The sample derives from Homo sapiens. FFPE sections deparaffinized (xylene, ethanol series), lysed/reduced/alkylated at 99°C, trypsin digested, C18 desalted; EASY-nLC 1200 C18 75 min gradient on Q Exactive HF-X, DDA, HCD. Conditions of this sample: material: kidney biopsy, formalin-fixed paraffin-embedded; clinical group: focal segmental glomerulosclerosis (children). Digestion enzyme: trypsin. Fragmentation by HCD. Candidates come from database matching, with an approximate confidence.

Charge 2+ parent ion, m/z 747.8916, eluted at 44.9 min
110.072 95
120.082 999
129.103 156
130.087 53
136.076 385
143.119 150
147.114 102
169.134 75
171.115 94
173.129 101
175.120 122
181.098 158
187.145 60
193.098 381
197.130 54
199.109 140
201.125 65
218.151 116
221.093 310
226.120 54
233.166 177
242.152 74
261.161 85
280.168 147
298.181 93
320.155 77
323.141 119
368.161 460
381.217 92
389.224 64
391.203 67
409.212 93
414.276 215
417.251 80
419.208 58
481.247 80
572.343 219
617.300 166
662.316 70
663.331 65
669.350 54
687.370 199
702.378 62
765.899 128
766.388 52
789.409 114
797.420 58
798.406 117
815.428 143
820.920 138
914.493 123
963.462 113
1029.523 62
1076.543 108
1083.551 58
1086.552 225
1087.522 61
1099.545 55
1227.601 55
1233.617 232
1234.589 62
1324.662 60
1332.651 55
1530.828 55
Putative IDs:
#1 [+57.0215]-IPQAVIDEFYSR: very low
#2 FLQC[+57.0215]SRRQWGR picked at isotope +1: very low
More than one peptide fits the precursor and some of the fragments.
Explained peaks, taking the likeliest candidate: 120.08 [Imm-F]; 136.08 [Imm-Y]; 143.12 [a1]; 171.12 [b1]; 175.12 [y1]; 1099.55 [y9]; 1227.60 [y10]; 1233.62 [b10]; 1324.66 [y11]